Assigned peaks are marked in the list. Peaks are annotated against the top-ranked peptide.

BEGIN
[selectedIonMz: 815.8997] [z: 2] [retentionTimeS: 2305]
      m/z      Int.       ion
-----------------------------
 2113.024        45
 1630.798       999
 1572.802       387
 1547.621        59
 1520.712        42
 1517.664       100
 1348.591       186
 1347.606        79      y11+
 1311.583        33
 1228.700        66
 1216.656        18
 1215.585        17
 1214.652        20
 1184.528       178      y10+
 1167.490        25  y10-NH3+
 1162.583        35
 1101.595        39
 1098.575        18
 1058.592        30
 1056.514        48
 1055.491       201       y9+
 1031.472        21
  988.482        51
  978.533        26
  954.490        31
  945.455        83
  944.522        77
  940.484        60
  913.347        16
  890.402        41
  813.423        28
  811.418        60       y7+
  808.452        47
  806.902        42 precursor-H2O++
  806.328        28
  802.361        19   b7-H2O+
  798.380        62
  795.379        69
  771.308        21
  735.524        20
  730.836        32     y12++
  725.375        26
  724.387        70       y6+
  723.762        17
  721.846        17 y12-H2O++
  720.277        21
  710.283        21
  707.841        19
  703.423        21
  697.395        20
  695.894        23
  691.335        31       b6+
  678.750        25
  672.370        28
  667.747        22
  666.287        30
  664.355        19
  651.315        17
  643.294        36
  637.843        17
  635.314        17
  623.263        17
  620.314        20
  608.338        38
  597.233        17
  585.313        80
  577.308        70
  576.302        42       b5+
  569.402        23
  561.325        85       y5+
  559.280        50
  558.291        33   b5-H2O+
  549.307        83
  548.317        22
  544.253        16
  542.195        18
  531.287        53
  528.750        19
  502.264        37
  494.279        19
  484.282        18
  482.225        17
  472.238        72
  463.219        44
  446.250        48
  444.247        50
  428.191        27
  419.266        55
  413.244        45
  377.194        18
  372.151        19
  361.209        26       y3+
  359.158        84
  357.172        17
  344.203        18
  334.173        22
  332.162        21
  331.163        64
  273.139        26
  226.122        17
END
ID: IGLYEDESYSLDVK
Confidence: 0.99
Modified residues: none
Precursor error: +4.6 ppm
Intensity explained: 17%
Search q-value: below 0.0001
Observed mass: 1629.785 Da

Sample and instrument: The sample derives from Flavobacterium johnsoniae. Proteins were cut into peptides with trypsin. Analysis was carried out on timsTOF Pro.